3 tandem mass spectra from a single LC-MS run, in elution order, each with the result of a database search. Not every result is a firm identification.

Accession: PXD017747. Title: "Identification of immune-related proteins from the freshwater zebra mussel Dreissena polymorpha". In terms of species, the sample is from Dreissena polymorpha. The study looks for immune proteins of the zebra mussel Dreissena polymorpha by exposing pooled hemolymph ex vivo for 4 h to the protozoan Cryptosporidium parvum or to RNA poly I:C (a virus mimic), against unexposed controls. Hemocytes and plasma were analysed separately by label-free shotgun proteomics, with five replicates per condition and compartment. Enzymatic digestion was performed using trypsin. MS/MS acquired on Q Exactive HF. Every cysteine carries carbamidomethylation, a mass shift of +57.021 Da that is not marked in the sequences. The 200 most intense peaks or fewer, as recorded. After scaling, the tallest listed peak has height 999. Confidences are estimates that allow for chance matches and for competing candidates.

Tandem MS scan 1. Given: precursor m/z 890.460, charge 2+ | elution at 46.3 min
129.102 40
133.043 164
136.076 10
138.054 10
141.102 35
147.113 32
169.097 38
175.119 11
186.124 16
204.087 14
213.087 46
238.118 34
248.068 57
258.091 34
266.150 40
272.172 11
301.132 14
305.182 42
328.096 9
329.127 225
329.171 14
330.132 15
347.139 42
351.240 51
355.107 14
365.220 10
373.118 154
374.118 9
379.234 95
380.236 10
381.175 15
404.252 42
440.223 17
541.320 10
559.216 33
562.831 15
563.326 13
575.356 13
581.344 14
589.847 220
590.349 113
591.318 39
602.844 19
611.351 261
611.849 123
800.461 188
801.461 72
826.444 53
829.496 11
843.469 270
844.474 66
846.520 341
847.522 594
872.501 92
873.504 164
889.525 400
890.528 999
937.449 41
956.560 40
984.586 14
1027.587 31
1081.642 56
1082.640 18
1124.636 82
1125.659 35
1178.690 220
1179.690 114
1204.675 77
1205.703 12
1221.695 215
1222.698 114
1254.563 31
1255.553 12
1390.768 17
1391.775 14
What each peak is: {"147.11": "y1 +K", "305.18": "y3 +SA", "404.25": "y4 +V", "575.36": "y5 +K[Carbamyl]", "843.47": "y8 +PNG", "956.56": "y9 +I", "1027.59": "y10 +A", "1124.64": "y11 +P", "562.83": "y11 2+", "1221.70": "y12 +P", "611.35": "y12 2+", "347.14": "b3 +VSC", "559.22": "b5 +PD", "937.45": "b9", "129.10": "y1-H2O", "826.44": "y8-NH3", "1204.68": "y12-NH3", "602.84": "y12-NH3 2+", "169.10": "b2-H2O", "329.13": "b3-H2O", "266.15": "internal PPA", "373.12": "internal CPD", "379.23": "internal PPAI", "381.18": "internal DPPA", "440.22": "internal PNGK[Carbamyl]", "591.32": "internal PDPPAI", "133.04": "imm(C(cam))", "330.13": "b3-H2O isotope", "374.12": "internal CPD isotope", "380.24": "internal PPAI isotope", "611.85": "y12 2+ isotope", "844.47": "y8 isotope", "1222.70": "y12 isotope"}
Peptide candidates:
#1 VSCPDPPAIPNGK[Carbamyl]VSAK [90%]
PTMs: carbamylation on K13; Theoretical neutral mass: 1778.8985 Da; Source protein: Sushi, von Willebrand factor type A, EGF and pentraxin domain-containing protein 1 (DPMN_082738, A0A9D3Y9T2); Neutral mass: 1778.905 Da

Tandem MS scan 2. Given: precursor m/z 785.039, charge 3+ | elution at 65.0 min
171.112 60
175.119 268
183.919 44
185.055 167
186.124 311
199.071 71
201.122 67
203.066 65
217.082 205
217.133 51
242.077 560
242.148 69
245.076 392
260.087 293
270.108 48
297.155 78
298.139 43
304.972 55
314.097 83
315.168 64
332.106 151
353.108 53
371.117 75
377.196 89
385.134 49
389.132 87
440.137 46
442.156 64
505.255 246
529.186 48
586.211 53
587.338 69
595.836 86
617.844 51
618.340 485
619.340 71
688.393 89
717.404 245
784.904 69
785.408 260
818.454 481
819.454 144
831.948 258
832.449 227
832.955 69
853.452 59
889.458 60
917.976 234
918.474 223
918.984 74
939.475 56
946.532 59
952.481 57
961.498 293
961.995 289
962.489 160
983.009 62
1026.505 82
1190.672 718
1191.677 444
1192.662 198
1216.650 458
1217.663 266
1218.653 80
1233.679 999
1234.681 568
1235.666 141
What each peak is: no ion series assigned
Peptide candidates: unidentified
Neutral mass: 2352.095 Da

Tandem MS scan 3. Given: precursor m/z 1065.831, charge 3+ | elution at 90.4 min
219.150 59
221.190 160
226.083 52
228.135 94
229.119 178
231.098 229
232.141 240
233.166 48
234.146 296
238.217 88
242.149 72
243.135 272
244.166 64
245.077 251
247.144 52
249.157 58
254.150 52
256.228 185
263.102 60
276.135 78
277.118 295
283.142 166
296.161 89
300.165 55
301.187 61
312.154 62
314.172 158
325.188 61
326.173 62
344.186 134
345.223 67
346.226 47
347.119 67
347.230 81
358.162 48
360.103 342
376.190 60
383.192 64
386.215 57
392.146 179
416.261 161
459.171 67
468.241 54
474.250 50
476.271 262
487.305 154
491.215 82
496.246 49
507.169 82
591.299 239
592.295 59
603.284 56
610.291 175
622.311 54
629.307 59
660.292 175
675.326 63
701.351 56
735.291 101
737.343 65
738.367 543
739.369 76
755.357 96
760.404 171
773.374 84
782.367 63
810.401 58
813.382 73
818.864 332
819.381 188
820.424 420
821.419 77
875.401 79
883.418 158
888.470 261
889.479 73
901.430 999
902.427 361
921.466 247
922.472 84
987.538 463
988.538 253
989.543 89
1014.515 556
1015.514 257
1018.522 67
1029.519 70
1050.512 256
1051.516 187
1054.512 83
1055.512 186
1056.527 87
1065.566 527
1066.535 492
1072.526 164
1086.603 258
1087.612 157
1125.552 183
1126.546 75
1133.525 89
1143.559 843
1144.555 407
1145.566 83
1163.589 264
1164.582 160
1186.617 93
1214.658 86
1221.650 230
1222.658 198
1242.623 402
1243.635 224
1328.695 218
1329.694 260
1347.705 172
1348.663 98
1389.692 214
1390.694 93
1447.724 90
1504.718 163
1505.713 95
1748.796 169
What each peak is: {"234.15": "y2 +SK", "347.23": "y3 +L", "476.27": "y4 +E", "591.30": "y5 +D", "738.37": "y6 +F", "1014.52": "y8 +LY", "1143.56": "y9 +E", "1242.62": "y10 +V", "1389.69": "y11 +F", "1504.72": "y12 +D", "1748.80": "y14 +DE", "243.14": "b2 +EL", "314.17": "b3 +A", "660.29": "b7", "773.37": "b8 +I", "901.43": "b9 +Q", "1072.53": "b10 +K[Carbamyl]", "1348.66": "b12 +FE", "1447.72": "b13 +V", "1125.55": "y9-H2O", "296.16": "b3-H2O", "383.19": "b4-H2O", "755.36": "b8-H2O", "883.42": "b9-H2O", "1054.51": "b10-H2O", "1055.51": "b10-NH3", "219.15": "internal FV-CO", "229.12": "internal DI", "242.15": "internal IQ", "245.08": "internal DE", "247.14": "internal FV", "263.10": "internal DF", "277.12": "internal FE", "300.17": "internal QK[Carbamyl]", "347.12": "internal SSGD", "358.16": "internal DEL", "360.10": "internal DED", "376.19": "internal FEV", "392.15": "internal EDF", "459.17": "internal VDED", "491.22": "internal FEVD", "739.37": "y6 isotope", "902.43": "b9 isotope", "1015.51": "y8 isotope", "1126.55": "y9-H2O isotope", "1144.56": "y9 isotope", "1145.57": "y9 2nd isotope", "1243.64": "y10 isotope", "1390.69": "y11 isotope", "1505.71": "y12 isotope"}
Peptide candidates:
#1 ELASSGDIQK[Carbamyl]FEVDEDFVELYFDELSK [90%]
PTMs: carbamylation on K10; Theoretical neutral mass: 3194.4819 Da; Source protein: Alpha-2-macroglobulin (DPMN_107739, A0A9D4K7I7); Neutral mass: 3194.471 Da